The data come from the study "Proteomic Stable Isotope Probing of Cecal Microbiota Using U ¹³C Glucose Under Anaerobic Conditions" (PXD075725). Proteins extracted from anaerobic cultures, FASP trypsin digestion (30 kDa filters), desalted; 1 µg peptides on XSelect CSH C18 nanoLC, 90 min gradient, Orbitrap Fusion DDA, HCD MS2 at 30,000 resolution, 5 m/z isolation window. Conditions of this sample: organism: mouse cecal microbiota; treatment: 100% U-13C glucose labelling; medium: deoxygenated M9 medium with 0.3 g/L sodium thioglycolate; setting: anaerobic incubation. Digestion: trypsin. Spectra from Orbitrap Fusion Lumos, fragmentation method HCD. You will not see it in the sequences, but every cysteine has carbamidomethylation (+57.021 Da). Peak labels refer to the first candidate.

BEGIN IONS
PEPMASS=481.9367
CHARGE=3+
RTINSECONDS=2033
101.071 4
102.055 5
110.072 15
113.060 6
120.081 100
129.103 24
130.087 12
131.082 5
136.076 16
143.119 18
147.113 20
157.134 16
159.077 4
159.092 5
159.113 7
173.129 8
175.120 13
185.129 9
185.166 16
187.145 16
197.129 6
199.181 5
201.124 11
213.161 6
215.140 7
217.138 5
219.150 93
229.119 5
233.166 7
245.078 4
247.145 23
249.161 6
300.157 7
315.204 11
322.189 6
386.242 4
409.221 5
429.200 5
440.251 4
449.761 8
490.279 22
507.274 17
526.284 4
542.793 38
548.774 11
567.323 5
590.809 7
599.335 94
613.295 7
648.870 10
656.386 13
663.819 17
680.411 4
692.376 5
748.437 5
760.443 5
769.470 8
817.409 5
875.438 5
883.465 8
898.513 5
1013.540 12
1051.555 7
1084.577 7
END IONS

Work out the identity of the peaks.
[(147.11, "y1 +K"), (315.20, "y3 +PA"), (386.24, "y4 +A"), (656.39, "y6 +NR"), (769.47, "y7 +I"), (898.51, "y8 +E"), (449.76, "y8 2+"), (1013.54, "y9 +D"), (507.27, "y9 2+"), (1084.58, "y10 +A"), (542.79, "y10 2+"), (599.34, "y11 2+ +L"), (648.87, "y12 2+ +V"), (247.15, "b2 +FV"), (129.10, "y1-H2O"), (130.09, "y1-NH3"), (201.12, "y2-NH3"), (219.15, "a2"), (157.13, "internal LA-CO"), (185.13, "internal LA"), (185.17, "internal VL-CO"), (213.16, "internal VL"), (245.08, "internal DE"), (300.16, "internal LAD"), (429.20, "internal LADE"), (102.06, "imm(E)"), (120.08, "imm(F)")]

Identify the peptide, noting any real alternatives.
FVLADEINRAPAK
Probability: 0.99

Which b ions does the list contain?
b2.

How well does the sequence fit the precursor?
We calculate m/z 481.9367, so the error is +0.1 ppm.

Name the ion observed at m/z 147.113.
m/z 147.113, ion y1, the last residue (K), charge 1+.

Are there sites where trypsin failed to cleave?
1, on the C-terminal side of R9.